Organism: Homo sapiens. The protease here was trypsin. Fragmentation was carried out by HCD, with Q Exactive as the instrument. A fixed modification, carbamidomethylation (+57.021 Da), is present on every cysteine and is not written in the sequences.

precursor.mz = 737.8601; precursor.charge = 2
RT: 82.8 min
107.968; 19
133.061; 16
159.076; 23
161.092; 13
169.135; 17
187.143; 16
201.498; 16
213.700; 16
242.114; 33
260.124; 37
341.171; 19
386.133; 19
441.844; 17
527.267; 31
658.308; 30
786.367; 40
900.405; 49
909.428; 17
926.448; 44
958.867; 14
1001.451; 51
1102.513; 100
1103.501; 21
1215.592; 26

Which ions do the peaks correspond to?
m/z 341.171: y2 +CR[+6.0201]
m/z 527.267: y4 +SV
m/z 658.308: y5 +M
m/z 786.367: y6 +Q
m/z 900.405: y7 +N
m/z 1001.451: y8 +T
m/z 1102.513: y9 +T
m/z 1215.592: y10 +L
m/z 159.076: b2 +TG
m/z 260.124: b3 +T
m/z 242.114: b3-H2O

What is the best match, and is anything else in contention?
TGTLTTNQMSVCR[+6.0201]
Chance of being right: 99%

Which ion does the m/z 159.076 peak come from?
m/z 159.076 is due to b2, that is, the first 2 residues (TG), charge 1+.

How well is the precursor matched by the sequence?
m/z (calc) = 737.8578; error = +3.1 ppm.